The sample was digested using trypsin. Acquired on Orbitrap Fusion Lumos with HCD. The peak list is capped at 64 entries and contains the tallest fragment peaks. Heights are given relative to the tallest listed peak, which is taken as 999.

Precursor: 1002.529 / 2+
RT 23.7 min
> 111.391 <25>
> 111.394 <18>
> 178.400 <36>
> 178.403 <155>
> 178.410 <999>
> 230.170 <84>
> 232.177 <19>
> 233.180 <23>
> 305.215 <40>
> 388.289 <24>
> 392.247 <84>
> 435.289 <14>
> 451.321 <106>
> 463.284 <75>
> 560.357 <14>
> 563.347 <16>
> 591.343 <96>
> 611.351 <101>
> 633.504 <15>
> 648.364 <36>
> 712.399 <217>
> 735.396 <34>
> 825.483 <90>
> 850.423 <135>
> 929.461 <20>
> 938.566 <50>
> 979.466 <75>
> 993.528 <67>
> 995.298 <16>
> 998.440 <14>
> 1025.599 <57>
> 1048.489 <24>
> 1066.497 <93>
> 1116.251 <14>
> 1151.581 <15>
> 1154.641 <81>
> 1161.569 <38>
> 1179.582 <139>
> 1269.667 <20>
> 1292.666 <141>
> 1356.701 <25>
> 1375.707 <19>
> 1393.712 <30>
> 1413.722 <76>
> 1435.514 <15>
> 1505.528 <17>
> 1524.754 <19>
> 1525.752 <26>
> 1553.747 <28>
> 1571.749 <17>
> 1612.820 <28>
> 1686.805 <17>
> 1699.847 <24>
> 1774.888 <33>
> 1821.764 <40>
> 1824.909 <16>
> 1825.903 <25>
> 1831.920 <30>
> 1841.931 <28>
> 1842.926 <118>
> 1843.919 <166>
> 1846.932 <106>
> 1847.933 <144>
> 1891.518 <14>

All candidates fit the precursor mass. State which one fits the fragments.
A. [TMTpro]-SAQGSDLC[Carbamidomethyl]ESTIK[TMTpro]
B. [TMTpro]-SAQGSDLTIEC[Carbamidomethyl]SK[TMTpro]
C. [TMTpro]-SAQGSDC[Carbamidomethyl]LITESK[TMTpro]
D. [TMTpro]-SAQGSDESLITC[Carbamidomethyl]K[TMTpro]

Choose D, [TMTpro]-SAQGSDESLITC[Carbamidomethyl]K[TMTpro]. How many b and y ions does each candidate match? 13 for A, 13 for B, 13 for C and 23 for D.

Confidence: 99%
Peak identities: 305.215 intact tag; 392.247 b1; 435.289 a2; 451.321 y1; 463.284 b2; 563.347 a3; 591.343 b3; 611.351 y2; 648.364 b4; 712.399 y3; 735.396 b5; 825.483 y4; 850.423 b6; 938.566 y5; 979.466 b7; 993.528 parent-H2O 2+; 1025.599 y6; 1048.489 b8-H2O; 1066.497 b8; 1151.581 a9; 1154.641 y7; 1161.569 b9-H2O; 1179.582 b9; 1269.667 y8; 1292.666 b10; 1356.701 y9; 1375.707 b11-H2O; 1393.712 b11; 1413.722 y10; 1524.754 y11-NH3; 1525.752 a12; 1553.747 b12; 1612.820 y12